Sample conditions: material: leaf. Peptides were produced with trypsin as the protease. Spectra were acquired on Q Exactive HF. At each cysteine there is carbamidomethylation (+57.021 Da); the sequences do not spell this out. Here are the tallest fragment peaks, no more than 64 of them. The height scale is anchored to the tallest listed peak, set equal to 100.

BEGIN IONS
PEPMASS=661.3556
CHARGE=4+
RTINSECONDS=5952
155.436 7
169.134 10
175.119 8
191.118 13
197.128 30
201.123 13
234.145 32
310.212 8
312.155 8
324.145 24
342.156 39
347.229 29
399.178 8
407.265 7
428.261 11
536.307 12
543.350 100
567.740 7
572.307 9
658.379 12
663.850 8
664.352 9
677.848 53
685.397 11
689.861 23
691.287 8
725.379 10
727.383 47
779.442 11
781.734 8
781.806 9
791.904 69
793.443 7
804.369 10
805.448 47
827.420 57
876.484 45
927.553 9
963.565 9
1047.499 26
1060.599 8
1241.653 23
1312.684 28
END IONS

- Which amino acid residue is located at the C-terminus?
  Lysine, written K.

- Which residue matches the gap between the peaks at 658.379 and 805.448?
  A residue mass of 147.068, that of phenylalanine (F), matches the observed gap of 147.069.

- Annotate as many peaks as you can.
    169.134 int. PV-CO
  197.128 int. PV
  201.123 int. LS
  234.145 y2
  310.212 int. PLV
  312.155 int. DPV
  324.145 b3-H2O
  342.156 b3
  347.229 y3
  399.178 b4
  407.265 int. PPLV
  536.307 int. PPLVE
  543.350 y5
  658.379 y6
  677.848 b12^2+
  691.287 b6
  727.383 b13^2+
  791.904 b14^2+
  804.369 b7
  805.448 y7
  827.420 b15^2+
  876.484 y8
  1047.499 b9
  1060.599 y10

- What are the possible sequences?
  1) GFHGEYLSRPPLVEAIAFDPVLSK | 99%